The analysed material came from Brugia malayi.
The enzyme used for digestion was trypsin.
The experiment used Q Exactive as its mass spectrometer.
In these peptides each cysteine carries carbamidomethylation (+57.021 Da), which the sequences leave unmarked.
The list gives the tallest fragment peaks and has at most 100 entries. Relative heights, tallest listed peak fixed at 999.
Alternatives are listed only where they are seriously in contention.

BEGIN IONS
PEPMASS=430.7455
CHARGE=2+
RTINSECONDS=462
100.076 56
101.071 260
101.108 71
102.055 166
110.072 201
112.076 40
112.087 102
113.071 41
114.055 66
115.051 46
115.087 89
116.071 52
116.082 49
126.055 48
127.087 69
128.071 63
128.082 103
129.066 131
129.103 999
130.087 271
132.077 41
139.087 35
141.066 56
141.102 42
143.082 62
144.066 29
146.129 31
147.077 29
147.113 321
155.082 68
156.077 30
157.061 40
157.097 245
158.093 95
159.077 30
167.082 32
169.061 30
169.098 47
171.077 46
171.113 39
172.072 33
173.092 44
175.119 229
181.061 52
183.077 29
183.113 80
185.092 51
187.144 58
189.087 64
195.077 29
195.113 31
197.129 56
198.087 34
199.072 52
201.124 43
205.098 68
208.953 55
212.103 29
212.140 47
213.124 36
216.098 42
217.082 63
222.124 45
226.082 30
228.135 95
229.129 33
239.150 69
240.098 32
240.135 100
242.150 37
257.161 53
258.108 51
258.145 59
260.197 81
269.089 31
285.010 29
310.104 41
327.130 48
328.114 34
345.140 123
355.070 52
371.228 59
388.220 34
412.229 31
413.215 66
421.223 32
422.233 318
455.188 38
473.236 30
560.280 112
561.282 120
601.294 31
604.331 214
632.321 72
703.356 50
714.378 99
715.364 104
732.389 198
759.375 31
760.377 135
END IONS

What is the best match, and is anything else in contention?
KQSEQLK (99%)

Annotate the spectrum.
147.11: y1 +K | 260.20: y2 +L | 604.33: y5 +SEQ | 732.39: y6 +Q | 257.16: b2 +KQ | 473.24: b4 +SE | 601.29: b5 +Q | 714.38: b6 +L | 129.10: y1-H2O | 130.09: y1-NH3 | 371.23: y3-NH3 | 715.36: y6-NH3 | 239.15: b2-H2O | 240.14: b2-NH3 | 101.11: a1 | 422.23: precursor-NH3^2 | 327.13: internal QSE-H2O | 345.14: internal QSE | 101.07: imm. Q | 102.06: imm. E

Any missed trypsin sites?
It contains 1, located after K1.

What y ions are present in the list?
y1, y2, y5 and y6.

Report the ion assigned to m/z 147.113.
You are looking at y1 at m/z 147.113, which corresponds to the last residue (K), charge 1+.

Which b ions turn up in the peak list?
b2, b4, b5 and b6.